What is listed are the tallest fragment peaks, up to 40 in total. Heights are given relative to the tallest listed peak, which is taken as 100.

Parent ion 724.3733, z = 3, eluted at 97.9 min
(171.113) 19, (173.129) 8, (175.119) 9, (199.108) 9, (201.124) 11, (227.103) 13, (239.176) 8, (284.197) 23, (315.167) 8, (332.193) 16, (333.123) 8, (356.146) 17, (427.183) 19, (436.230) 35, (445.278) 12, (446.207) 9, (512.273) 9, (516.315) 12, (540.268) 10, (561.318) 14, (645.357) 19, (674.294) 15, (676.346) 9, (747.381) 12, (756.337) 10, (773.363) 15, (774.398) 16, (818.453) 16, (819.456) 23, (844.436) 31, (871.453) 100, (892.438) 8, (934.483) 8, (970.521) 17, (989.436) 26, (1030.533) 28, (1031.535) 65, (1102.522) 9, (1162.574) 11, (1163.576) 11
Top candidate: MSNINNVTDIVVPEEALNAK
Confidence: 99%
Runners-up: none
Mods: none | Precursor error: +1.9 ppm | Backbone bonds with an ion: 13 of 19 | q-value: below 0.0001 | Protein's organism: Fusobacterium nucleatum | Measured neutral mass: 2170.098 Da
Ion assignments: 332.193 is y3 +NAK | 445.278 is y4 +L | 516.315 is y5 +A | 645.357 is y6 +E | 774.398 is y7 +E | 871.453 is y8 +P | 436.230 is y8++ | 970.521 is y9 +V | 333.123 is b3 +MSN | 446.207 is b4 +I | 674.294 is b6 +NN | 773.363 is b7 +V | 989.436 is b9 +TD | 1102.522 is b10 +I | 201.124 is y2-NH3 | 315.167 is y3-NH3 | 756.337 is b7-NH3 | 199.108 is int PE-CO | 227.103 is int PE | 356.146 is int PEE | 427.183 is int PEEA | 540.268 is int PEEAL

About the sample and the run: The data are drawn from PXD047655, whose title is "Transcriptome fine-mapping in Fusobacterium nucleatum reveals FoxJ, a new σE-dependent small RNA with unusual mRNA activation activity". Source species: Fusobacterium nucleatum subsp. nucleatum ATCC 23726. Recorded for this sample: strain: ATCC 23726; material: cells; genome: NZ_CP028109.1. Enzymatic digestion was performed using trypsin. Measured on Orbitrap Fusion (HCD).